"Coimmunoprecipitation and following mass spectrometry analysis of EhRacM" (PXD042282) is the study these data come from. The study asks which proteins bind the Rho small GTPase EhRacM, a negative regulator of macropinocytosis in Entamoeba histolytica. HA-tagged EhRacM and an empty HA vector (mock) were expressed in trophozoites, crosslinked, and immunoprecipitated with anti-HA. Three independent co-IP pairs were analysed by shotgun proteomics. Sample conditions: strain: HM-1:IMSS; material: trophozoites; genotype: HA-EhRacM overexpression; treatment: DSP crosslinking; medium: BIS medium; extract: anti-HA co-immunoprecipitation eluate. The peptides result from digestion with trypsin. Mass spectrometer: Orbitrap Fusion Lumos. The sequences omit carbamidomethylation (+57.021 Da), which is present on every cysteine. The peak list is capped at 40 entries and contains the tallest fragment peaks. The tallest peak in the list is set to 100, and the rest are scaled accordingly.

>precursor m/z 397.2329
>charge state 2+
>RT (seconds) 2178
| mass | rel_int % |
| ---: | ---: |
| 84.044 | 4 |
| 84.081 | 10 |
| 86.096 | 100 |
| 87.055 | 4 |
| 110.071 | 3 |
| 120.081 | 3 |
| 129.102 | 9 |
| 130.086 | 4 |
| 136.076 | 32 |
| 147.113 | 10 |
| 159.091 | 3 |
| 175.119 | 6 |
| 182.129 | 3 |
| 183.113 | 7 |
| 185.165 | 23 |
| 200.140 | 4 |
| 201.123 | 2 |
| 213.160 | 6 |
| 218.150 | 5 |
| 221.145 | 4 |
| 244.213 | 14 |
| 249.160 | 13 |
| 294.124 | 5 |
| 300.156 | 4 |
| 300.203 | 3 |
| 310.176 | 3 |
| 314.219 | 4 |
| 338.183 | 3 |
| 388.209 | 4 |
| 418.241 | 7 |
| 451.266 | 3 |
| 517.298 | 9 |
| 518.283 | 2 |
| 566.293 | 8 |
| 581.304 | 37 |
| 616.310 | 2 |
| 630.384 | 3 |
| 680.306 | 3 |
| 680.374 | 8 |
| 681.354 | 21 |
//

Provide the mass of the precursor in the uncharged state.
It comes to 792.451 Da, via (m/z − 1.00728) × 2.

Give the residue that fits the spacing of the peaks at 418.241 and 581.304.
The residue matching the gap of 163.063 is tyrosine (Y), residue mass 163.063.

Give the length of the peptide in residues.
The peptide is 7 residues long.

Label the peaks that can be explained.
175.119 y1 +R | 418.241 y4 +SVG | 581.304 y5 +Y | 680.374 y6 +V | 213.160 b2 +IV | 185.165 a2 | 86.096 immonium L/I | 136.076 immonium Y

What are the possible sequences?
IVYSVGR, probability 0.95

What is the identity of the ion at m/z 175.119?
The ion y1 accounts for m/z 175.119: the last residue (R), charge 1+.